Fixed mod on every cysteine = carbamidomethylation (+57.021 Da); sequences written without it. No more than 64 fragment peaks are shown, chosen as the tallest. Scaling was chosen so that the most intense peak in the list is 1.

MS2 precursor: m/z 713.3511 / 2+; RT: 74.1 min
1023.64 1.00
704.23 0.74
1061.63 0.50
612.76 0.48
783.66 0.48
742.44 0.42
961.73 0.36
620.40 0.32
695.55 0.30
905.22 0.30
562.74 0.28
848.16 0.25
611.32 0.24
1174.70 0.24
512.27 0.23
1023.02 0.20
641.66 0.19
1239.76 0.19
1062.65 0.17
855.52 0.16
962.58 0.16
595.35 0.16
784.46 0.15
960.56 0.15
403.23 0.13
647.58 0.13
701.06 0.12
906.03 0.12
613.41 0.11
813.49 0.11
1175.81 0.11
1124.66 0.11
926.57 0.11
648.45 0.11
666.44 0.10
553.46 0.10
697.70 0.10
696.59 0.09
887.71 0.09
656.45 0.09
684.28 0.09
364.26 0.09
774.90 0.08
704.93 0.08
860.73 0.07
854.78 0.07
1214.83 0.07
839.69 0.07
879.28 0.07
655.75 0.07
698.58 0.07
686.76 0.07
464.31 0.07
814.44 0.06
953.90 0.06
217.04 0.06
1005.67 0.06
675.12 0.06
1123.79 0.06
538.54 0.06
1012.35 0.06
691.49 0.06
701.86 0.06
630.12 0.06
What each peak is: y4 = 464.31, y5 = 595.35, y6 = 742.44, y7 = 855.52, y8 = 926.57, y9 = 1023.64, y9(2+) = 512.27, y10 = 1124.66, y11 = 1239.76, y11(2+) = 620.40, b4 = 403.23, b9 = 962.58, b11 = 1214.83, y9-H2O = 1005.67, b7-H2O = 666.44, b8-H2O = 813.49, a7 = 656.45, precursor-H2O(2+) = 704.23, b8-H2O iso1 = 814.44
Putative peptide: SVDTPAIFMDHGK[Label:13C(6)15N(2)], almost certain
Modifications: a heavy SILAC label on K13
Monoisotopic mass: 1424.6849 Da
Mass error: +1.9 ppm
Precursor neutral mass: 1424.688 Da
Residues the ladder does not order: S1-V2, D10-H11, G12-K13

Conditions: The biological material was derived from Staphylococcus aureus subsp. aureus str. Newman. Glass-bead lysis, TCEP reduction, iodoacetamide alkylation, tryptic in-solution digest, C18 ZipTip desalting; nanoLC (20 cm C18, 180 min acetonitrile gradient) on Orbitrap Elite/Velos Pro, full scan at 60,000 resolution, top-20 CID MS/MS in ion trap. Digestion of the proteins employed trypsin. Fragmented by CID. Fragment m/z values are accurate only to about 0.5.